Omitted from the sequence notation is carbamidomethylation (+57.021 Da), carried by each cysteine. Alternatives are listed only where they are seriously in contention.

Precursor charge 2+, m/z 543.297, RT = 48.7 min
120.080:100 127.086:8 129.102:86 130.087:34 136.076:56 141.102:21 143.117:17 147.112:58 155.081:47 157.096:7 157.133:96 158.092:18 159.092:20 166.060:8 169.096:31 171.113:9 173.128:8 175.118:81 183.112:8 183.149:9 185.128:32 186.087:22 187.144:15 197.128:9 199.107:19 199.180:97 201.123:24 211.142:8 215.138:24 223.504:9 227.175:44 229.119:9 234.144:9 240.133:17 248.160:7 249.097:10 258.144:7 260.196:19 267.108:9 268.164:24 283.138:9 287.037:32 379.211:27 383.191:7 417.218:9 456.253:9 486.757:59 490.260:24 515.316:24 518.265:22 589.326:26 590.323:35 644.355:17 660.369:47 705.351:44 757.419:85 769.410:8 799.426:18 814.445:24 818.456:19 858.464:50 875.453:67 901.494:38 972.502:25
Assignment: IPGIDLNSTR (confidence 99%)
Mods: none; Molecular formula: C46H80N14O16; Calculated monoisotopic mass: 1084.5877 Da; Share of listed intensity explained: 20%; Bonds covered: 6 of 9; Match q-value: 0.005
Peak annotations: 158.092 y1-NH3, 175.118 y1, 183.149 a2, 211.142 b2, 268.164 b3, 486.757 y9++, 590.323 y5, 705.351 y6, 875.453 y8, 972.502 y9

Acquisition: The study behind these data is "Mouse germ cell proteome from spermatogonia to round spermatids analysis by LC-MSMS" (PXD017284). This sample is of Mus musculus origin. Proteolysis: trypsin. The measurements used Q Exactive HF as the mass spectrometer and HCD for fragmentation.